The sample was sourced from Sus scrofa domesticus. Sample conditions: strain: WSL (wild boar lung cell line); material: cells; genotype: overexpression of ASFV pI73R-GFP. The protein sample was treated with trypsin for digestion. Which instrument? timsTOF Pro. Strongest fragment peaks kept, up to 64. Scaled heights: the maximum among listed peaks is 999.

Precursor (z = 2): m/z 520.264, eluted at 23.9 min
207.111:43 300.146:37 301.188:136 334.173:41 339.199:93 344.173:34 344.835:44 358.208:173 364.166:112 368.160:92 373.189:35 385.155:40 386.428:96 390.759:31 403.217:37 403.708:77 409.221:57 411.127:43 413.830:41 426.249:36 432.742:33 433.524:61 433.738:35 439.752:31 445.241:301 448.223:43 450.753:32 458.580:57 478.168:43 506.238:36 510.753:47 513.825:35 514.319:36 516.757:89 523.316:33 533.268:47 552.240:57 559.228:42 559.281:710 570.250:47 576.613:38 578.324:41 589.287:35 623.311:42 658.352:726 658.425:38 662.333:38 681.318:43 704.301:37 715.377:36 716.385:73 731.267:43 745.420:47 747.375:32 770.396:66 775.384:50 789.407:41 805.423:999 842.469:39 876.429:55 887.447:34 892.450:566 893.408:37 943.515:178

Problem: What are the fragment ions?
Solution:
* 301.188 = y3 +PGK
* 358.208 = y4 +G
* 445.241 = y5 +S
* 559.281 = y6 +N
* 658.352 = y7 +V
* 805.423 = y8 +F
* 403.217 = y8(2+)
* 892.450 = y9 +S
* 893.408 = b9
* 364.166 = b3-18
* 207.111 = a2
* 448.223 = int SFVN

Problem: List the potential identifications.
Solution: FSFVNSGPGK (prob. 99%)